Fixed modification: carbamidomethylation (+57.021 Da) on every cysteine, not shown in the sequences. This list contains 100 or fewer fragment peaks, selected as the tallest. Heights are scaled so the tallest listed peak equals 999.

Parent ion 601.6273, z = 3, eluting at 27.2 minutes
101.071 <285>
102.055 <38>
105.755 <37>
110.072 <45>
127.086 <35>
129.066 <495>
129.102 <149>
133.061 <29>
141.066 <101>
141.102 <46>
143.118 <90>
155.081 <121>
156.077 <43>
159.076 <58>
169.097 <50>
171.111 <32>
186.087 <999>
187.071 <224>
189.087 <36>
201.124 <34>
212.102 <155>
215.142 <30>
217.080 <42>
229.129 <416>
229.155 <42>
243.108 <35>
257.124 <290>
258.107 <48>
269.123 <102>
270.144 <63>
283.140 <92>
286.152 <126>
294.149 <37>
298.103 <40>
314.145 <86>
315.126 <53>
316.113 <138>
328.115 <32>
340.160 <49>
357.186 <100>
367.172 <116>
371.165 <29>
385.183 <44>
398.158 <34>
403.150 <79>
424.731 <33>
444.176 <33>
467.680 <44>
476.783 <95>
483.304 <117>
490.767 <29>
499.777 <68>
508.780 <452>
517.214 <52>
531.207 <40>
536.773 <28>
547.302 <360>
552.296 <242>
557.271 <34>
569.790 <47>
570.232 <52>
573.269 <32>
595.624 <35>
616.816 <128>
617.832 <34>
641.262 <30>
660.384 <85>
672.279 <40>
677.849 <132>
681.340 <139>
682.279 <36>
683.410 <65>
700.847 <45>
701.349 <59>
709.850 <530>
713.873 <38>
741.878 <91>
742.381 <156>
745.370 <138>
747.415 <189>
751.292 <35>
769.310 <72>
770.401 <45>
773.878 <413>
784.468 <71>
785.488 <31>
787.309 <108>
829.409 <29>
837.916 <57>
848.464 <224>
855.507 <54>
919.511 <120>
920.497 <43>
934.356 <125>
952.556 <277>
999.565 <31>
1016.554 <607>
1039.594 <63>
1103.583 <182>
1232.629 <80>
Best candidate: GAGAGAGEESPATSLPRM(+15.99)K (firm)
Mods: oxidation on M18; Elemental formula: C73H123N23O28S; Protein's organism: Homo sapiens; Measured neutral mass: 1801.860 Da; Order not fixed by the main ion series: G1-A2, P11-A12, P16-R17, M18-K19
Identified fragments: 294.149 (y(2)), 547.302 (y(4)), 660.384 (y(5)), 747.415 (y(6)), 848.464 (y(7)), 424.731 (y(7)^2), 1016.554 (y(9)), 508.780 (y(9)^2), 1103.583 (y(10)), 552.296 (y(10)^2), 1232.629 (y(11)), 616.816 (y(11)^2), 681.340 (y(12)^2), 709.850 (y(13)^2), 745.370 (y(14)^2), 773.878 (y(15)^2), 837.916 (y(17)^2), 129.066 (b(2)), 186.087 (b(3)), 257.124 (b(4)), 314.145 (b(5)), 385.183 (b(6)), 129.102 (y(1)-18), 483.304 (y(4)-64), 784.468 (y(7)-64), 855.507 (y(8)-64), 952.556 (y(9)-64), 476.783 (y(9)-64^2), 499.777 (y(9)-18^2), 1039.594 (y(10)-64), 677.849 (y(13)-64^2), 700.847 (y(13)-18^2), 741.878 (y(15)-64^2), 367.172 (b(6)-18), 682.279 (b(9)-18), 769.310 (b(10)-18), 101.071 (a(2)), 229.129 (a(4)), 286.152 (a(5)), 357.186 (a(6)), 595.624 (precursor-18^3), 141.102 (int PA-28), 159.076 (int GE-28), 169.097 (int PA), 187.071 (int GE), 189.087 (int TS), 201.124 (int SL), 217.080 (int ES), 258.107 (int AGE), 270.144 (int PAT), 298.103 (int GEE-18), 316.113 (int GEE), 102.055 (imm. E), 701.349 (y(13)-18^2 M+1), 742.381 (y(15)-64^2 M+1)

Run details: This one is from Homo sapiens. Fragmented by HCD.